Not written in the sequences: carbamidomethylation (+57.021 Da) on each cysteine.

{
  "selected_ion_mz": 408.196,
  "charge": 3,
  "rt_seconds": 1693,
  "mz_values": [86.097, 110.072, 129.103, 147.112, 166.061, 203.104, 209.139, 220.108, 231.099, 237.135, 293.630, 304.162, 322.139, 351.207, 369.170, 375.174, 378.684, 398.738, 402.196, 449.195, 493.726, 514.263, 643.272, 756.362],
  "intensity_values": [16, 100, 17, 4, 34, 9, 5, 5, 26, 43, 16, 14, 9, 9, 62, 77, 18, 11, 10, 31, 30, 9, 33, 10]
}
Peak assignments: 449.195 -> y3 | 293.630 -> y4++ | 643.272 -> y5 | 322.139 -> y5++ | 756.362 -> y6 | 378.684 -> y6++ | 493.726 -> y8++ | 375.174 -> y9+++ | 237.135 -> b2 | 209.139 -> a2 | 402.196 -> precursor-H2O+++ | 203.104 -> int(TE-CO) | 231.099 -> int(TE) | 86.097 -> L/I immonium | 110.072 -> H immonium
Putative peptide: VHTEIGHNCR [secure, 99%]
PTMs: only the fixed ones
Chemical formula: C49H79N19O16S
Matched intensity: 72%
Bond coverage: 6 of 9
Source protein: GTP pyrophosphokinase (relA, Q88MB8)
Precursor neutral mass: 1221.566 Da

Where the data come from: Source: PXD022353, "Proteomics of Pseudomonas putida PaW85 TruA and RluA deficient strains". Sampled organism(s): Pseudomonas putida KT2440. Conditions of this sample: strain: PaW85 (KT2440 isogenic); material: whole cells; genotype: wild type; medium: M9 glucose + casamino acids; time: mid-log phase. Digest: trypsin. Analysis was carried out on LTQ Orbitrap XL.